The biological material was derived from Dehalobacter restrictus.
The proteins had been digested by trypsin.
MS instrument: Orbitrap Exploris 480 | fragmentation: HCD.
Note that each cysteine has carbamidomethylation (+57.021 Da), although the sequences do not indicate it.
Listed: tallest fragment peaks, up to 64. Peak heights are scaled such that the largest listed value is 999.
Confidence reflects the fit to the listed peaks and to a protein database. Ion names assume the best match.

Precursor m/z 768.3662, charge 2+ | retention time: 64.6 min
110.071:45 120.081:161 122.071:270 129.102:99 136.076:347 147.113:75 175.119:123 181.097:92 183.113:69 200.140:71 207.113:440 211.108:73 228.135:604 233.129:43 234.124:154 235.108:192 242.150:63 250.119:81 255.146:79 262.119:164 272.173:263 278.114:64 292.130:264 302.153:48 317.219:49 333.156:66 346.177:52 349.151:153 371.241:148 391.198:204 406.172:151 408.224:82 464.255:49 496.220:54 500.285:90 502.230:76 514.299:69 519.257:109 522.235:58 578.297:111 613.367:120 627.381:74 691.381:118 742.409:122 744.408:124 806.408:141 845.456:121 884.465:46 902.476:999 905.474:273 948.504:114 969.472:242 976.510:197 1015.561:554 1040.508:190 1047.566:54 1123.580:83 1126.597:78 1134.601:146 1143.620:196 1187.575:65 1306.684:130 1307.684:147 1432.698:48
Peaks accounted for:
mz,ion
207.11,a2
136.08,Imm-Y
905.47,y8-CH4SO
969.47,y8
976.51,y9-CH4SO
235.11,b2
1040.51,y9
120.08,Imm-F
349.15,b3
806.41,y7
742.41,y7-CH4SO
691.38,y6
578.30,y5
129.10,y1-H2O
1123.58,y10-CH4SO
147.11,y1
627.38,y6-CH4SO
514.30,y5-CH4SO
333.16,internal NFA
1187.58,y10
496.22,b4
317.22,y3
464.26,y4
Likeliest peptide: SFNFAYDINM(ox)GLK - 99%
Mods: oxidation on M10; Monoisotopic mass: 1534.7126 Da; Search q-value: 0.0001; Protein: Formate--tetrahydrofolate ligase (fhs, A0A857DEV4); Taxon: Dehalobacter restrictus; Observed mass: 1534.718 Da; Order not fixed by the main ion series: S1-F2, G11-L12
Likely co-fragmented peptide: INYQIGTMIEVPR (2+), giving y1 175.12, b2 228.14, y2 272.17, y3 371.24, b3 391.20, y4 500.29, b4 519.26, y5 613.37, y6 744.41, y7 845.46, y8 902.48, y9 1015.56, y10 1143.62, y11 1306.68